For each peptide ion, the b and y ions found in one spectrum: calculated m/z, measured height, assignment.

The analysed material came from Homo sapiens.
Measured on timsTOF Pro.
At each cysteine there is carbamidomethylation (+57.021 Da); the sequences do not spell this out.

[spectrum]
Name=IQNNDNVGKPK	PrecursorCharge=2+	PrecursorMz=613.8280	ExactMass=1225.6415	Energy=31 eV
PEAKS
242.150   45% = b2
244.166   100% = y2
356.193   56% = b3
372.261   20% = y3
429.282   39% = y4
642.393   19% = y6
798.374   47% = b7
871.463   8% = y8
983.490   9% = b9
985.506   47% = y9
1113.565   27% = y10

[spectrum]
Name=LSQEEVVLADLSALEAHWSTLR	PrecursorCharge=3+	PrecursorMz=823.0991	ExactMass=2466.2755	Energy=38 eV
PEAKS
389.251   66% = y3
435.733   37% = y7 2+
458.225   100% = b4
476.283   14% = y4
500.254   24% = y8 2+
556.796   19% = y9 2+
587.267   55% = b5
592.315   24% = y10 2+
635.831   23% = y11 2+
662.362   43% = y5
686.336   18% = b6
692.373   77% = y12 2+
749.886   36% = y13 2+
785.404   53% = b7
785.405   50% = y14 2+
799.421   19% = y6
841.947   29% = y15 2+
870.458   40% = y7
891.481   43% = y16 2+
898.488   7% = b8
941.015   70% = y17 2+
999.501   38% = y8
1005.536   36% = y18 2+
1070.058   42% = y19 2+
1112.585   55% = y9
1134.087   16% = y20 2+
1177.603   28% = y21 2+
1183.622   64% = y10
1270.654   33% = y11
1383.738   29% = y12
1498.765   15% = y13
1569.802   32% = y14
1682.886   7% = y15

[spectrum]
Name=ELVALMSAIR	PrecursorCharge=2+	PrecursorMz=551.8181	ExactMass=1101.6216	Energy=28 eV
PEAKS
288.203   32% = y2
342.202   61% = b3
359.240   82% = y3
446.272   47% = y4
577.313   100% = y5
690.397   60% = y6
761.434   79% = y7
860.502   70% = y8

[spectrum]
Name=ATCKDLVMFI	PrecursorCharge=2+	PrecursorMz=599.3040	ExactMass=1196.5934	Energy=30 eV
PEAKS
279.170   100% = y2
689.329   70% = b6
788.397   62% = b7
919.438   66% = b8
1066.506   100% = b9

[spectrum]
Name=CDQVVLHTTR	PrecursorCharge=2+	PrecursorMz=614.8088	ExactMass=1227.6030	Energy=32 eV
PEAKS
276.065   36% = b2
276.167   15% = y2
377.214   57% = y3
404.123   39% = b3
503.192   78% = b4
514.273   97% = y4
602.260   24% = b5
627.357   100% = y5
715.344   55% = b6
726.426   69% = y6
825.494   91% = y7
852.403   24% = b7
953.451   70% = b8
953.553   44% = y8
1068.580   46% = y9